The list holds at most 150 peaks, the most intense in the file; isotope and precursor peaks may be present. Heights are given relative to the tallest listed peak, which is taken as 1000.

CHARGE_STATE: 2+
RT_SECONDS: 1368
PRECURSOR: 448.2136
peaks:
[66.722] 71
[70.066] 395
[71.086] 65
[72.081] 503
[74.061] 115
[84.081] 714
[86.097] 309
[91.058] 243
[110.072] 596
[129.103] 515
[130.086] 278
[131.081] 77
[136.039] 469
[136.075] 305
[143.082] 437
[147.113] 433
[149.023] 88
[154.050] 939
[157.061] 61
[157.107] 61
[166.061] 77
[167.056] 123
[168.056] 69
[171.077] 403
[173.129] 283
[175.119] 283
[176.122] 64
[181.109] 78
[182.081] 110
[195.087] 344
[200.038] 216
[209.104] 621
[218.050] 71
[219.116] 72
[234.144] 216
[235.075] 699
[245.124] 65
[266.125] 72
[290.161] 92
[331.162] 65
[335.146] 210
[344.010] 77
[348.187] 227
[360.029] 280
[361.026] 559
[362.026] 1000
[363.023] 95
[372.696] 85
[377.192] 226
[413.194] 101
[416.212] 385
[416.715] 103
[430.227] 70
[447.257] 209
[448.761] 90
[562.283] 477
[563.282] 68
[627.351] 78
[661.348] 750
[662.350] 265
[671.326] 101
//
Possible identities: {"SM(+15.99)VDVNSK": 0.99}
PTMs: oxidation on M2
Molecular formula: C35H62N10O15S
Calculated monoisotopic mass: 894.4117 Da
Precursor mass error: +1.1 ppm
Intensity explained: 38%
Bonds covered: 5 of 7
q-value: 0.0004
Protein: EH domain-containing and endocytosis protein 1 (EDE1, P34216)
Annotation: 147.11: y1+; 234.14: y2+; 348.19: y3+; 562.28: y5+; 661.35: y6+; 235.08: b2+; 129.10: y1-H2O+; 130.09: y1-NH3+; 331.16: y3-NH3+; 430.23: y4-NH3+; 171.08: b2-CH4SO+; 416.21: precursor-CH4SO++; 72.08: Imm-V; 84.08: Imm-K-NH3; 416.72: precursor-CH4SO++ isotope; 563.28: y5+ isotope; 662.35: y6+ isotope

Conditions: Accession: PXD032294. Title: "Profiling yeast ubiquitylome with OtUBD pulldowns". The sample was sourced from Saccharomyces cerevisiae. The sample: material: whole cell lysate, affinity pulldown eluate; medium: YPD; time: mid-exponential phase. Protease for the digest: trypsin. Analysis was carried out on Q Exactive.